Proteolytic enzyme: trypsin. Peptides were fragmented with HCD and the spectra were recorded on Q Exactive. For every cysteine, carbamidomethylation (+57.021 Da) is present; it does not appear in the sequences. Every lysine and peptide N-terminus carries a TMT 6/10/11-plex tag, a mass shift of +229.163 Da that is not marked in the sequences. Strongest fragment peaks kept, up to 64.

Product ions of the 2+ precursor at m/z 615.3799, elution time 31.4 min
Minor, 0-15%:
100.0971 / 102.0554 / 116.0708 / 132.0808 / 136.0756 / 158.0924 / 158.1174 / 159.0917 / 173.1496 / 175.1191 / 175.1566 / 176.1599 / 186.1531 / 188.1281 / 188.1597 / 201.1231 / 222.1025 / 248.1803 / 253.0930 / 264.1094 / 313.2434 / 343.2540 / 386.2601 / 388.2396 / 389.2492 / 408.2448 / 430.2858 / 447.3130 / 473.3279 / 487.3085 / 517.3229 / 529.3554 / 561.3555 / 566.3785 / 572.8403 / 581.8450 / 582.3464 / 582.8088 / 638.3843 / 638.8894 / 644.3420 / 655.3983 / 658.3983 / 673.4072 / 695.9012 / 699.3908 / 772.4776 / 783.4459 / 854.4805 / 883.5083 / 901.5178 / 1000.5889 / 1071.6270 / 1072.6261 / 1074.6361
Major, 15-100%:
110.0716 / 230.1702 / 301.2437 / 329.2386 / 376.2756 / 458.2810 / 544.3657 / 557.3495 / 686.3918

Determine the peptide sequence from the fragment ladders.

Precursor: m/z 615.3799; charge: 2+; neutral mass: 1228.745 Da.

Reading the y ions from the C-terminus, with water plus a proton (19.018) as the start:
y1 376.2756: +357.2578 = K(+229.16)
y2 447.3130: +71.0374 = A
y3 544.3657: +97.0527 = P
y4 673.4072: +129.0415 = E
y5 772.4776: +99.0704 = V
y6 901.5178: +129.0402 = E
Remaining mass between the last y ion and MH+: 328.23 = V with the terminal +229.16

b-ion series, N-terminus onward, starting at 1.007 (a proton):
b1 329.2386: +328.2313 = V with the terminal +229.16
b2 458.2810: +129.0424 = E
b3 557.3495: +99.0685 = V
b4 686.3918: +129.0423 = E
b5 783.4459: +97.0541 = P
b6 854.4805: +71.0346 = A
(MH+ - H2O) less the final b ion: 357.26 = K(+229.16)

Answer: the peptide is VEVEPAK, with calculated mass 1228.743 Da.

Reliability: firm
Assigned peaks: imm(E) (102.0554); tag ion (230.1702); a_1 (301.2437); b_1 (329.2386); y_1 (376.2756); a_2 (430.2858); y_2 (447.3130); b_2 (458.2810); a_3 (529.3554); y_3 (544.3657); b_3 (557.3495); y_4-H2O (655.3983); a_4 (658.3983); y_4 (673.4072); b_4 (686.3918); y_5 (772.4776); b_5 (783.4459); b_6 (854.4805); y_6-H2O (883.5083); y_6 (901.5178)